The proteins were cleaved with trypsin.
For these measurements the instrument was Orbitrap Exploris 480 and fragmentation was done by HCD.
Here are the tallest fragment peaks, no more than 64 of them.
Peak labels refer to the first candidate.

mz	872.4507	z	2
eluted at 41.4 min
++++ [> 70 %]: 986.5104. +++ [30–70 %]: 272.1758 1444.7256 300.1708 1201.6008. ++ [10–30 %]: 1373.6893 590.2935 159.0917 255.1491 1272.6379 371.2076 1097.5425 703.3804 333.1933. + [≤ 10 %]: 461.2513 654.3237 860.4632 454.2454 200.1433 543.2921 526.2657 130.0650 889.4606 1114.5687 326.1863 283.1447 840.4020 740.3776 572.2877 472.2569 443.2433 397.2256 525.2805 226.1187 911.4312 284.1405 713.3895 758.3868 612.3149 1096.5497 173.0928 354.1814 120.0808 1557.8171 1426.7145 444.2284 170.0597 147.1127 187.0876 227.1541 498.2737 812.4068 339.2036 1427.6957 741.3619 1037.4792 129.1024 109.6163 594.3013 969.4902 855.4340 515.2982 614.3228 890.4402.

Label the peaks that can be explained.
147.1127 → y1
333.1933 → y2
461.2513 → y3
590.2935 → y4
703.3804 → y5
889.4606 → y6
986.5104 → y7
1114.5687 → y8
1201.6008 → y9
1272.6379 → y10
1373.6893 → y11
1444.7256 → y12
1557.8171 → y13
300.1708 → b2
371.2076 → b3
472.2569 → b4
543.2921 → b5
758.3868 → b7
855.4340 → b8
129.1024 → y1-H2O
443.2433 → y3-H2O
444.2284 → y3-NH3
572.2877 → y4-H2O
969.4902 → y7-NH3
1096.5497 → y8-H2O
1097.5425 → y8-NH3
1426.7145 → y12-H2O
1427.6957 → y12-NH3
454.2454 → b4-H2O
525.2805 → b5-H2O
612.3149 → b6-H2O
740.3776 → b7-H2O
741.3619 → b7-NH3
272.1758 → a2
515.2982 → a5
173.0928 → internal AT
226.1187 → internal QP
284.1405 → internal PW
397.2256 → internal PWI
526.2657 → internal PWIE
654.3237 → internal PWIEQ
840.4020 → internal PWIEQW
159.0917 → W immonium

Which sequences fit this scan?
WLATASQPWIEQWK, probability 99%